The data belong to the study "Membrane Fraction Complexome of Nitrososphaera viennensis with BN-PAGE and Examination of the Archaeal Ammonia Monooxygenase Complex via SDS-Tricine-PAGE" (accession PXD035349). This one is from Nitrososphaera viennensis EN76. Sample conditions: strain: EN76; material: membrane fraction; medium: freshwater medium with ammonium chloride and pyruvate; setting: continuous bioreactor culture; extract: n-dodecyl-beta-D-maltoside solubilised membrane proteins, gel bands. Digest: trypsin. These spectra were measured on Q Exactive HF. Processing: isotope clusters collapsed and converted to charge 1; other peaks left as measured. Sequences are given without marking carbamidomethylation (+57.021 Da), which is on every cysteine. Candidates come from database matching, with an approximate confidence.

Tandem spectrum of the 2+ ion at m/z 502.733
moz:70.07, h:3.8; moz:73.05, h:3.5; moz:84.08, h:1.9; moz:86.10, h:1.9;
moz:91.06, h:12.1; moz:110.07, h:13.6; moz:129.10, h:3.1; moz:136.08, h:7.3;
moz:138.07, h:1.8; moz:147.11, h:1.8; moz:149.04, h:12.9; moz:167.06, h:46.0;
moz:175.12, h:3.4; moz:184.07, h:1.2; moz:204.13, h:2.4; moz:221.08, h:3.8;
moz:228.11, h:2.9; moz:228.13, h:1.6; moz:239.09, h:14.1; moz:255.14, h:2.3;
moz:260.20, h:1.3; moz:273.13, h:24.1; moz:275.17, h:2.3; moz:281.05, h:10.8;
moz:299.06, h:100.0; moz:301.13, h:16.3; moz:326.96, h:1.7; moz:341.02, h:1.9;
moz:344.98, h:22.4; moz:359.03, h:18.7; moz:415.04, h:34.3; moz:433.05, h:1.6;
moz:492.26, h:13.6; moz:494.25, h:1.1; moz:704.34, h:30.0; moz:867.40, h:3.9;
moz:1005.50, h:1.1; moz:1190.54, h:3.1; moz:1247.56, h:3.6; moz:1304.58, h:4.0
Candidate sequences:
- HYPDGYPR, very strong
PTMs: none | Elemental formula: C46H61N13O13 | Calculated monoisotopic mass: 1003.4512 Da | Matched intensity: 27% | Backbone bonds with an ion: 4 of 7 | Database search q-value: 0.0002 | Taxon: Nitrososphaera viennensis | Measured neutral mass: 1003.451 Da | Order not shown by the fragments: P3-D4, G5-P7
Peak annotations: y1 at 175.12; y4 at 492.26; y6 at 704.34; y7 at 867.40; b2 at 301.13; y2-NH3 at 255.14; a2 at 273.13; imm. P at 70.07; imm. H at 110.07; imm. Y at 136.08